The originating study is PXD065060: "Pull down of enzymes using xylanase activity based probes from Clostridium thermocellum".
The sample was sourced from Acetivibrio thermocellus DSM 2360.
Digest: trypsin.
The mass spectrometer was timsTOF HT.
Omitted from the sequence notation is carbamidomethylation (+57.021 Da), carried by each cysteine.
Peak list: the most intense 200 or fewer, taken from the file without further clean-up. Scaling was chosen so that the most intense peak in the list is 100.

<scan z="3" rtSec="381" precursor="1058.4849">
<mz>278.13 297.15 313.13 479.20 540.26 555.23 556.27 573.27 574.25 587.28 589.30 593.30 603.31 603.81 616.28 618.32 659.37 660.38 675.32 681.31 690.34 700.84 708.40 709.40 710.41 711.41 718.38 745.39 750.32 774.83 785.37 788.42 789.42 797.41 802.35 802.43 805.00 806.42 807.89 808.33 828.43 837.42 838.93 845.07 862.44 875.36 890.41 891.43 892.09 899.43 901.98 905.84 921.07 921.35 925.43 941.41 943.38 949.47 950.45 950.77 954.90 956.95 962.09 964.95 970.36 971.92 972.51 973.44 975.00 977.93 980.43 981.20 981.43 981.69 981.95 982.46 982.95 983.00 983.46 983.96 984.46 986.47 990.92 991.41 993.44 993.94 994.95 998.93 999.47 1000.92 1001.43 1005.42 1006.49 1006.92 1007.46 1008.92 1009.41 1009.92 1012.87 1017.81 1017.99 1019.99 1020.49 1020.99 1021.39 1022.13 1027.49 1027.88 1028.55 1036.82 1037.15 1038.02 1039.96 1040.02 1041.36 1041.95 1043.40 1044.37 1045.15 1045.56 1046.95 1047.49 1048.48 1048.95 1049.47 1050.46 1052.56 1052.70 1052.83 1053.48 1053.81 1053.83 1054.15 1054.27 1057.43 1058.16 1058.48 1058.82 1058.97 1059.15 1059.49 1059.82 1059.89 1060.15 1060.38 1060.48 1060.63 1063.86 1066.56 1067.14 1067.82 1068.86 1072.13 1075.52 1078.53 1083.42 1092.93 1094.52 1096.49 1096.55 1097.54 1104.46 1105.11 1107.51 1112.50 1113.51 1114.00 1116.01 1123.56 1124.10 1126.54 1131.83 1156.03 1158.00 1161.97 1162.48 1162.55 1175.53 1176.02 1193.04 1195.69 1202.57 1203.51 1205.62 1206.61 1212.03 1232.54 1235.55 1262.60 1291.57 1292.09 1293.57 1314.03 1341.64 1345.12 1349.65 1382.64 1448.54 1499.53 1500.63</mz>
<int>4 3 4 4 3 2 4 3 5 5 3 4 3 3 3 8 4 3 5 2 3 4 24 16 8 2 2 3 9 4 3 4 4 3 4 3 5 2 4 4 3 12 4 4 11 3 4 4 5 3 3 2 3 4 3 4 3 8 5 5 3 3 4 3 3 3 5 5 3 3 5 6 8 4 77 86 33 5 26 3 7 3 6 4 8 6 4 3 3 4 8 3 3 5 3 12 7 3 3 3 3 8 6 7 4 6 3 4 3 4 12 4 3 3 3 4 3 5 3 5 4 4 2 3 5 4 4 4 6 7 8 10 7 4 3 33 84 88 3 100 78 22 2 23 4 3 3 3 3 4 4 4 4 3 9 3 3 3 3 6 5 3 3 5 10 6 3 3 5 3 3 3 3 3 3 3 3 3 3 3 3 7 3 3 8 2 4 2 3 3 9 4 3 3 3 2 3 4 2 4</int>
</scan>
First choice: EFNSITCEN[+0.9840]EM[+15.9949]KPDATLVQSGSTNTNIR
Certainty: unlikely, 20%
Other candidates: EFNSITCENEM[+15.9949]KPDATLVQSGSTNTNIR at M+1 - unlikely, 20%
Measured neutral mass: 3172.433 Da
Assigned peaks for the first candidate: b5-H2O at 573.27, b5-NH3 at 574.25, y6 at 718.38, y16-H2O++ at 828.43, y16++ at 837.42, y8 at 862.44, y9 at 949.47, y18++ at 975.00, b17-NH3++ at 990.92, p-CH4SO+++ at 1037.15, b18-H2O++ at 1039.96, b18++ at 1048.95, p-NH3+++ at 1052.83, p+++ at 1058.48, p+++ M+1 at 1058.82, p+++ M+2 at 1059.15, p+++ M+3 at 1059.49, b19-NH3++ at 1104.46, b21-H2O++ at 1176.02, y22-H2O++ at 1232.54, y23++ at 1292.09